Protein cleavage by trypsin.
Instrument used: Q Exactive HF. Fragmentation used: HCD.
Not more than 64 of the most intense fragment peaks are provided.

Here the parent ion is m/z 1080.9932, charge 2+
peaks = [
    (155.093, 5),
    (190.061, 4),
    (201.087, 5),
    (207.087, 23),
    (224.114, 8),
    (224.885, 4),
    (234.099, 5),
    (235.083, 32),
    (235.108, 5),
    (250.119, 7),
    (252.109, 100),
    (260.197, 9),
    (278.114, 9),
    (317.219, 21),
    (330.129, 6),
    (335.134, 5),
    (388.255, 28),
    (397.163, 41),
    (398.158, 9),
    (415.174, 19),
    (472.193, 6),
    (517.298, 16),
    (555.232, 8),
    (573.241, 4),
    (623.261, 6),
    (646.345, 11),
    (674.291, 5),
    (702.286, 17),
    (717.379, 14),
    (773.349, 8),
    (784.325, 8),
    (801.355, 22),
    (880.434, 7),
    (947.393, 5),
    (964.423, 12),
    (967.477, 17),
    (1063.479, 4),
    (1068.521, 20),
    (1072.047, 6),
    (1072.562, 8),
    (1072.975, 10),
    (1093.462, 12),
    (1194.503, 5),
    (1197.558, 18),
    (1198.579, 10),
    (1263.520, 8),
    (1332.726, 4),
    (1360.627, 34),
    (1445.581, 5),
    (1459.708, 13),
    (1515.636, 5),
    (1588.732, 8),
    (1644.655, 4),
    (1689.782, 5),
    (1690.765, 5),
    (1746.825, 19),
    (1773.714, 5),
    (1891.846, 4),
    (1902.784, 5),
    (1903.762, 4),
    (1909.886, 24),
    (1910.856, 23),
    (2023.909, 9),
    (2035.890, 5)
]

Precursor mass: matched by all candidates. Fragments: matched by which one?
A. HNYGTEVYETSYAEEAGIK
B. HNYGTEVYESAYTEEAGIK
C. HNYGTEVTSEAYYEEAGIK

A, which is HNYGTEVYETSYAEEAGIK. b and y ions with a match: 29 for A, 25 for B and 21 for C.

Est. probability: 0.99
Annotation: 201.087 [internal-AE] | 224.114 [a2] | 234.099 [b2-18] | 235.083 [b2-17] | 235.108 [internal-YA] | 250.119 [internal-NY-28] | 252.109 [b2] | 260.197 [y2] | 278.114 [internal-NY] | 317.219 [y3] | 330.129 [internal-AEE] | 335.134 [internal-NYG] | 388.255 [y4] | 397.163 [b3-18] | 415.174 [b3] | 472.193 [b4] | 517.298 [y5] | 555.232 [b5-18] | 573.241 [b5] | 646.345 [y6] | 674.291 [a6] | 702.286 [b6] | 717.379 [y7] | 784.325 [b7-17] | 801.355 [b7] | 880.434 [y8] | 947.393 [b8-17] | 964.423 [b8] | 967.477 [y9] | 1068.521 [y10] | 1093.462 [b9] | 1194.503 [b10] | 1197.558 [y11] | 1263.520 [b11-18] | 1360.627 [y12] | 1459.708 [y13] | 1515.636 [b13] | 1588.732 [y14] | 1644.655 [b14] | 1689.782 [y15] | 1746.825 [y16] | 1773.714 [b15] | 1891.846 [y17-18] | 1909.886 [y17] | 2023.909 [y18]